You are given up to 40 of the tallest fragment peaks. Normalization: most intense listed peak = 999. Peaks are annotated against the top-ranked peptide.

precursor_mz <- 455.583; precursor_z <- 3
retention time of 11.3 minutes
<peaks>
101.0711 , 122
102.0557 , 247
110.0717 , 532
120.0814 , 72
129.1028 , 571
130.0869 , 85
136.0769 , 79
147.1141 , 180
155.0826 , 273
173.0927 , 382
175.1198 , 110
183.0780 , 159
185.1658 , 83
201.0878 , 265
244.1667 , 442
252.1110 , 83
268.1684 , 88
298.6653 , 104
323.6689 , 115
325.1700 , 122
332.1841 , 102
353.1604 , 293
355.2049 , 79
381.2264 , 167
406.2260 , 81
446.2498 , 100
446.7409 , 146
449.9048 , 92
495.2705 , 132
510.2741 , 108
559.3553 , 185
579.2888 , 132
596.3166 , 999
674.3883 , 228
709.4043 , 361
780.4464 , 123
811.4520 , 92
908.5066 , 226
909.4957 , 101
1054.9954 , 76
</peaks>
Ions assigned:
y1	175.1198
y5	559.3553
y6	674.3883
y7	811.4520
y7^2	406.2260
y8	908.5066
y9-NH3^2	510.2741
precursor-NH3^3	449.9048
Imm-Q	101.0711
Imm-E	102.0557
Imm-H	110.0717
Candidate: KAEQPHDLSAIR, probability 90%
Modifications: none | Formula: C58H97N19O19 | Monoisotopic mass: 1363.7208 Da | Intensity explained: 25% | Cleavages seen: 5 of 11 | Source protein: UPF0651 protein YPL107W, mitochondrial (YPL107W, Q02873) | Residues: 155-166 | Protein's organism: Saccharomyces cerevisiae | Measured neutral mass: 1363.727 Da

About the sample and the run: Sample organism: Saccharomyces cerevisiae. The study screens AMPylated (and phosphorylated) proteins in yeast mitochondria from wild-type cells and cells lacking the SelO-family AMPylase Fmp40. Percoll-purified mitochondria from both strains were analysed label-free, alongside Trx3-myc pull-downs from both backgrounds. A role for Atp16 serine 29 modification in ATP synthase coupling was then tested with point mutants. The sample: material: mitochondria; genotype: wild type; method: Orbitrap Exploris 480, DDA positive mode. Protein cleavage by trypsin. MS2 fragmentation method: HCD.